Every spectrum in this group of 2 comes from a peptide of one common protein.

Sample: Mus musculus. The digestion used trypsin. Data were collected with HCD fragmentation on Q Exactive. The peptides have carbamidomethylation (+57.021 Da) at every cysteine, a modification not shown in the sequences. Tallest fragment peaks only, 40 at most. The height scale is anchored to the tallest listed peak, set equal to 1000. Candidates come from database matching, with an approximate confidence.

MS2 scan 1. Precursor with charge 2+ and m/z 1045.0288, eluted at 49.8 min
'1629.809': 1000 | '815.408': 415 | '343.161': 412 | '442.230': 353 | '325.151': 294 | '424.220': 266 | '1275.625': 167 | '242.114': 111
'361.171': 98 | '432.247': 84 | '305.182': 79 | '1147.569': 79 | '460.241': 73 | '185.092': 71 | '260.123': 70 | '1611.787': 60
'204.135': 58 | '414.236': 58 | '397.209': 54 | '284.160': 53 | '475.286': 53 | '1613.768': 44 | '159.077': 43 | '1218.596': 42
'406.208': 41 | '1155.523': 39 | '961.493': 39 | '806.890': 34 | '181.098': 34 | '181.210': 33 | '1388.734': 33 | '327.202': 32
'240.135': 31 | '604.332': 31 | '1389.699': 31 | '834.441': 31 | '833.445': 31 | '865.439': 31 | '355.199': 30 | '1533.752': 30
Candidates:
- SATTVPSGLGAGEQTQEGLTGK | 0.99
Explained peaks:
y2: 204.14
y3: 305.18
y5: 475.29
y6: 604.33
y8: 833.45
y9: 961.49
y11: 1147.57
y12: 1218.60
y13: 1275.63
y17: 1629.81
y17(2+): 815.41
b2: 159.08
b3: 260.12
b4: 361.17
b5: 460.24
y17-H2O: 1611.79
y17-NH3(2+): 806.89
b3-H2O: 242.11
b4-H2O: 343.16
b5-H2O: 442.23
a5: 432.25
internal PS: 185.09
internal VPS: 284.16
internal PSGL: 355.20

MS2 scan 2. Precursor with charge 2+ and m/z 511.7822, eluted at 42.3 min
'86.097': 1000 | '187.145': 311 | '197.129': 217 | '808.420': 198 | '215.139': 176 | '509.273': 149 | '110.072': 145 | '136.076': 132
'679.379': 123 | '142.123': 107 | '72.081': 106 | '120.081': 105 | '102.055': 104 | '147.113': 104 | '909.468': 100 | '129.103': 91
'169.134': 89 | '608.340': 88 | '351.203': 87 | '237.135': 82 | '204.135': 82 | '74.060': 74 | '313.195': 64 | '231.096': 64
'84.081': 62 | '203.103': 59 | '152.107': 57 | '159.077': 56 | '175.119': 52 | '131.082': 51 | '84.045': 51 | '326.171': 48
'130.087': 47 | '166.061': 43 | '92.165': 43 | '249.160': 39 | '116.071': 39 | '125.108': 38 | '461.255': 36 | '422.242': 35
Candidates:
- LTEAVSAFGK | 0.99
Explained peaks:
y1: 147.11
y2: 204.14
y3: 351.20
y4: 422.24
y5: 509.27
y6: 608.34
y7: 679.38
y8: 808.42
y9: 909.47
b2: 215.14
y1-H2O: 129.10
y1-NH3: 130.09
b2-H2O: 197.13
b3-H2O: 326.17
a2: 187.15
internal SA-CO: 131.08
internal SA: 159.08
internal TE-CO: 203.10
internal TE: 231.10
V immonium: 72.08
T immonium: 74.06
E-H2O immonium: 84.05
K-NH3 immonium: 84.08
L/I immonium: 86.10
E immonium: 102.06
F immonium: 120.08

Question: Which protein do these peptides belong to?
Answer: Protein bassoon (Bsn, O88737).